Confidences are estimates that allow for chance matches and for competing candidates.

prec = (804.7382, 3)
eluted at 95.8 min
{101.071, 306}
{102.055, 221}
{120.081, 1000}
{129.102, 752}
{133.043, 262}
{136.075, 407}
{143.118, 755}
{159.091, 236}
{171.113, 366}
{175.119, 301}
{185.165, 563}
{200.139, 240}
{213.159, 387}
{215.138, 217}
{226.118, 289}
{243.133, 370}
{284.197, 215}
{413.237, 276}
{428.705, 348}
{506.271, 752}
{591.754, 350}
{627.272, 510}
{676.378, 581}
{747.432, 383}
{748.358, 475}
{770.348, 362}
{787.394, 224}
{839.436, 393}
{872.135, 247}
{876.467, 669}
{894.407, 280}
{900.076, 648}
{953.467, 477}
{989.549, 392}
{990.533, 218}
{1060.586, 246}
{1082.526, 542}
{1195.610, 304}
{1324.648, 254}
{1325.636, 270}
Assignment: GIPWDKQDPGEEAIESLSAELK, probability 0.60
Precursor neutral mass: 2411.193 Da
What each peak is:
{101.071, 306} (imm. Q)
{102.055, 221} (imm. E)
{120.081, 1000} (?)
{129.102, 752} (y1-H2O)
{133.043, 262} (?)
{136.075, 407} (?)
{143.118, 755} (a2)
{159.091, 236} (imm. W)
{171.113, 366} (b2)
{175.119, 301} (?)
{185.165, 563} (?)
{200.139, 240} (?)
{213.159, 387} (?)
{215.138, 217} (?)
{226.118, 289} (?)
{243.133, 370} (?)
{284.197, 215} (?)
{413.237, 276} (?)
{428.705, 348} (?)
{506.271, 752} (?)
{591.754, 350} (?)
{627.272, 510} (?)
{676.378, 581} (?)
{747.432, 383} (?)
{748.358, 475} (?)
{770.348, 362} (?)
{787.394, 224} (?)
{839.436, 393} (?)
{872.135, 247} (?)
{876.467, 669} (y8)
{894.407, 280} (?)
{900.076, 648} (?)
{953.467, 477} (?)
{989.549, 392} (y9)
{990.533, 218} (?)
{1060.586, 246} (y10)
{1082.526, 542} (?)
{1195.610, 304} (?)
{1324.648, 254} (?)
{1325.636, 270} (?)
Likely interfering peptide: AVIELENYGLPFSR [z=2] - 175.119 -> y1, 284.197 -> b3, 413.237 -> b4, 506.271 -> y4, 676.378 -> y6, 839.436 -> y7, 1082.526 -> y9, 1195.610 -> y10, 1324.648 -> y11

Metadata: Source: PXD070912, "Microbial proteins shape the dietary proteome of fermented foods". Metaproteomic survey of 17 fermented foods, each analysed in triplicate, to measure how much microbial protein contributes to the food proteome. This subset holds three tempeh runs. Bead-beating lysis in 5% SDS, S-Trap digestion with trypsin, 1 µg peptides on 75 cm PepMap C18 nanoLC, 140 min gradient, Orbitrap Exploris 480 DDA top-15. Sample details: material: tempeh; extract: SDS lysate, S-Trap tryptic peptides. The peptides result from digestion with trypsin. The peptide ions were fragmented by HCD; the mass spectrometer was Orbitrap Exploris 480.